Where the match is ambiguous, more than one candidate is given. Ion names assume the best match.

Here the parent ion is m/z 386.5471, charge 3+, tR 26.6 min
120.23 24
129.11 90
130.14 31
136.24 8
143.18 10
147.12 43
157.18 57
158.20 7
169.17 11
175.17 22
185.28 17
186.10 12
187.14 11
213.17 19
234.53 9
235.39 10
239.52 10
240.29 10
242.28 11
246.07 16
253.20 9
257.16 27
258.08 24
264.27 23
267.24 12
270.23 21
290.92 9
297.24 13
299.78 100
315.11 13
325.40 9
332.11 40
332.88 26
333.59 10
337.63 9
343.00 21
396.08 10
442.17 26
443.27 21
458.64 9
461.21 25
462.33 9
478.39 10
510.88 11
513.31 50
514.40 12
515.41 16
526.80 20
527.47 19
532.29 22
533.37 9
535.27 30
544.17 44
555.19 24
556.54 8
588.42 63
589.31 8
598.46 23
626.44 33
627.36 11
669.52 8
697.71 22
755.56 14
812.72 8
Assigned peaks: 129.11 b2, 513.31 b5, 544.17 y10 2+, 147.12 y1, 332.11 y3, 626.44 b6, 257.16 b5 2+ or y2-H2O, 442.17 b9 2+, 461.21 y4, 532.29 y5, 515.41 y9 2+, 514.40 b5 iso1, 627.36 b6 iso1, 533.37 y5 iso1, 462.33 y4 iso1
Ranked matches:
  AGLRDLAEGQK (confidence 0.99)
Modifications: none | Calculated mass: 1156.6200 Da | Mass error: -0.5 ppm | Backbone bonds with an ion: 8 of 10 | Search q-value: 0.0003 | Neutral mass: 1156.619 Da | Residues whose order the peaks leave open: L3-D5

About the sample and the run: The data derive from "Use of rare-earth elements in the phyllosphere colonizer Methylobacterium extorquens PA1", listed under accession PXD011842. This one is from Methylorubrum extorquens PA1. Recorded for this sample: strain: PA1; material: bacterial cells. Proteins were proteolysed with trypsin. These are HCD spectra acquired on Orbitrap Fusion. The fragment scans are low resolution (about ±0.5 m/z).